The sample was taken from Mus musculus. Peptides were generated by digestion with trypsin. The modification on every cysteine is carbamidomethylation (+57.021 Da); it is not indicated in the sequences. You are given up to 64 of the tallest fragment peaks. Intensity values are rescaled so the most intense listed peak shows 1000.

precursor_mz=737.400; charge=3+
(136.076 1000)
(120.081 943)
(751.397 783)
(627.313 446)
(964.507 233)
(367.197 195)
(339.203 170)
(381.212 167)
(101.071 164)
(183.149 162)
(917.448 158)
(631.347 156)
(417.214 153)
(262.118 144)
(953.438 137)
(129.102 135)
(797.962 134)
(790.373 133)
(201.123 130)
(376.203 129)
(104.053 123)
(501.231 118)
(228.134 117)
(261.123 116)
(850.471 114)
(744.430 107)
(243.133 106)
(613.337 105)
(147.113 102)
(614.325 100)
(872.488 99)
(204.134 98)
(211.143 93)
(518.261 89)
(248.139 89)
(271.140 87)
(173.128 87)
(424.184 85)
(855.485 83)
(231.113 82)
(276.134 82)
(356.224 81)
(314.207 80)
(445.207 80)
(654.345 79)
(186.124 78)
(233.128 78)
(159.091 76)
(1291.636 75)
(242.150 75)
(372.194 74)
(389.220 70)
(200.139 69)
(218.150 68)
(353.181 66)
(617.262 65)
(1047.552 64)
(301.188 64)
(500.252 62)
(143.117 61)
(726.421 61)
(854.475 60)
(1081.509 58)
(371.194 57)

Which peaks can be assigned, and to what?
101.071  a1
120.081  immonium F
129.102  y1-H2O
136.076  immonium Y
147.113  y1
200.139  y2-H2O
201.123  y2-NH3
218.150  y2
228.134  internal-NI
242.150  internal-LQ
243.133  internal-LE
248.139  a2
262.118  internal-FN
276.134  b2
367.197  y7-H2O 2+
371.194  internal-VPSS
372.194  b3-NH3
376.203  y7 2+
381.212  y3
389.220  b3
500.252  b4-H2O
501.231  b4-NH3
518.261  b4
613.337  b5-H2O
631.347  b5
654.345  y6
726.421  b6-H2O
744.430  b6
751.397  y7
850.471  y8
854.475  b7-H2O
872.488  b7
964.507  y9

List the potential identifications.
{"QFLELLQFNINVPSSVYAK": "firm, 99%"}
Looks chimeric with: VGNIEYFGMGGYYGFPLQYYPYYGK (4+), giving y2 204.134, b3 271.140, y5 627.313, y6 790.373, y7 953.438, y10 1291.636